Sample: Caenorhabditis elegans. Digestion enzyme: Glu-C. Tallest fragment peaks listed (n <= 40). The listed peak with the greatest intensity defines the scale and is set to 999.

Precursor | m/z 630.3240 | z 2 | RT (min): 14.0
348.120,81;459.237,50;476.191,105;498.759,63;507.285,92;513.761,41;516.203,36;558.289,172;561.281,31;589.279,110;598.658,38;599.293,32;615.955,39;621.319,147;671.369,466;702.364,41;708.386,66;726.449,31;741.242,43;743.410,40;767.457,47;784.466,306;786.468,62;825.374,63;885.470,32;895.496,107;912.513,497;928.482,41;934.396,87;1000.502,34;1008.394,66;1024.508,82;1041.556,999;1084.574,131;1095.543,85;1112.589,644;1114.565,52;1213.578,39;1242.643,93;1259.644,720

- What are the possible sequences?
  1. GTDGKVILQEAE | almost certain

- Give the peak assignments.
  y4 (476.191), b6 (558.289), y5 (589.279), precursor-H2O^2 (621.319), b7 (671.369), y6 (702.364), b9-NH3 (895.496), b9 (912.513), b10 (1041.556), b11 (1112.589), precursor (1259.644)

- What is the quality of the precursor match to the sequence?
  theoretical_mz=630.3275; error=-5.6 ppm.